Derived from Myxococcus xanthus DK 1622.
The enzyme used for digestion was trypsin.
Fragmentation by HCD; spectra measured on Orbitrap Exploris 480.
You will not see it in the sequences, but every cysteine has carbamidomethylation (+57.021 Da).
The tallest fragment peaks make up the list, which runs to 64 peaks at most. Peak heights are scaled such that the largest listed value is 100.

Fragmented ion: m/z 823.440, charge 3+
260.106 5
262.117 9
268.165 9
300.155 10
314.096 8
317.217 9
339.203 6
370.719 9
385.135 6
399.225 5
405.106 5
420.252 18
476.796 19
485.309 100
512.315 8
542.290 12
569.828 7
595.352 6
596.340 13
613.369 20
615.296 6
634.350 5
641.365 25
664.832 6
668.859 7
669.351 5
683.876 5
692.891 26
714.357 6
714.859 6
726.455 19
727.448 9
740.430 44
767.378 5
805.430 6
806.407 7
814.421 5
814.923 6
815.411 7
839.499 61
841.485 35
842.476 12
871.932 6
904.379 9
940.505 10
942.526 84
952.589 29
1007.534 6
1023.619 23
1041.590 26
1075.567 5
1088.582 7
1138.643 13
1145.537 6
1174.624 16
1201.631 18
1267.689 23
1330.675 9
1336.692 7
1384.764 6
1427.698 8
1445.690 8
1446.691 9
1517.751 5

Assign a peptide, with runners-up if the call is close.
  KAGADVVVVLADECVTDLQPAVAK	99%

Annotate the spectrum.
260.106 -> internal-CV, 268.165 -> internal-PAV, 300.155 -> internal-LAD, 317.217 -> y3+, 339.203 -> internal-LQP, 370.719 -> b8++, 399.225 -> internal-VLAD, 405.106 -> internal-DEC, 420.252 -> b9++, 476.796 -> b10++, 485.309 -> y5+, 512.315 -> b11++, 542.290 -> b6+, 569.828 -> b12++, 596.340 -> y6-NH3+, 613.369 -> y6+, 634.350 -> b13++, 641.365 -> b7+, 714.357 -> b14++, 714.859 -> b14++ 13C, 726.455 -> y7+, 740.430 -> b8+, 805.430 -> b16-H2O++, 806.407 -> y15-H2O++, 814.421 -> b16++, 814.923 -> b16++ 13C, 815.411 -> y15++, 839.499 -> b9+, 841.485 -> y8+, 871.932 -> b17++, 942.526 -> y9+, 952.589 -> b10+, 1023.619 -> b11+, 1041.590 -> y10+, 1138.643 -> b12+, 1201.631 -> y11+, 1267.689 -> b13+, 1330.675 -> y12+, 1427.698 -> b14+, 1445.690 -> y13+, 1446.691 -> y13+ 13C

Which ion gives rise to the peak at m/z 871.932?
mz=871.932; ion=b17++; description=the first 17 residues (KAGADVVVVLADECVTD), charge 2+